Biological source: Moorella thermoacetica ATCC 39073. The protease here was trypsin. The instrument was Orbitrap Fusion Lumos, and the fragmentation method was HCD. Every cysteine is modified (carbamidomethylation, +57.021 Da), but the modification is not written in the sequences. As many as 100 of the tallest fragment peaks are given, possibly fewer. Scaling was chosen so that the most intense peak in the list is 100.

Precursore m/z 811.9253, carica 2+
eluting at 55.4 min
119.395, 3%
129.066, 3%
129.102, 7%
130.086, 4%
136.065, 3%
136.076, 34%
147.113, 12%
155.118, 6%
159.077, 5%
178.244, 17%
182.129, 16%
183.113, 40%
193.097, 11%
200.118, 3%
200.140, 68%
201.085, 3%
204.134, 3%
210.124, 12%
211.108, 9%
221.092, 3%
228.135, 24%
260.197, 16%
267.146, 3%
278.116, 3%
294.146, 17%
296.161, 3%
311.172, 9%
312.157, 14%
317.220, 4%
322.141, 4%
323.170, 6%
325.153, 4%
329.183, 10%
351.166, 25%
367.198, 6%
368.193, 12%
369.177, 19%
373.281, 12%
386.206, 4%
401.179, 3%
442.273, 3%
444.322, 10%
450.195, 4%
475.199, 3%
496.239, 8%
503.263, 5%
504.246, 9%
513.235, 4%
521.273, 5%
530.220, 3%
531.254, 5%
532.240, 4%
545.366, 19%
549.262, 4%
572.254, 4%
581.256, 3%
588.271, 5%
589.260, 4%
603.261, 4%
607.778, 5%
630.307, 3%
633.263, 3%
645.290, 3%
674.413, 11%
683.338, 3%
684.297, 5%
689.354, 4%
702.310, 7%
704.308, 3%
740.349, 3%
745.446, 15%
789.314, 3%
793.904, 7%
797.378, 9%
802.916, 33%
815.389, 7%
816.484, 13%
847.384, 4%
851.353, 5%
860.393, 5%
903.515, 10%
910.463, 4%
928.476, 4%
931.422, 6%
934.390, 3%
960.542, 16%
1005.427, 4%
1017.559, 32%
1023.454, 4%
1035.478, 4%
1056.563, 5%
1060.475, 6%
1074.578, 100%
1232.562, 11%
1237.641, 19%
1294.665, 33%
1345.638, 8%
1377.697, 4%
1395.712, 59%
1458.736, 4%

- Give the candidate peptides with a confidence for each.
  {"QVTGYGGGSAAETALLK": "high"}

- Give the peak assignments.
  129.102	y1-H2O
130.086	y1-NH3
136.076	Imm-Y
147.113	y1
159.077	internal-TG
193.097	internal-GY-CO
200.140	a2
201.085	internal-AE
210.124	b2-H2O
211.108	b2-NH3
221.092	internal-GY
228.135	b2
260.197	y2
278.116	internal-GYG
311.172	b3-H2O
312.157	b3-NH3
322.141	internal-TGY
329.183	b3
368.193	b4-H2O
369.177	b4-NH3
373.281	y3
386.206	b4
444.322	y4
521.273	a5
531.254	b5-H2O
532.240	b5-NH3
545.366	y5
549.262	b5
589.260	b6-NH3
674.413	y6
689.354	y15-H2O²⁺
745.446	y7
802.916	p-H2O²⁺
816.484	y8
860.393	b10-H2O
903.515	y9
931.422	b11-H2O
960.542	y10
1017.559	y11
1056.563	y12-H2O
1060.475	b12-H2O
1074.578	y12
1232.562	b14-H2O
1237.641	y13
1294.665	y14
1345.638	b15-H2O
1377.697	y15-H2O
1395.712	y15
1458.736	b16-H2O

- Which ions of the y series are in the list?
  y1, y2, y3, y4, y5, y6, y7, y8, y9, y10, y11, y12, y13, y14 and y15.

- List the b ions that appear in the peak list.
  b2, b3, b4 and b5.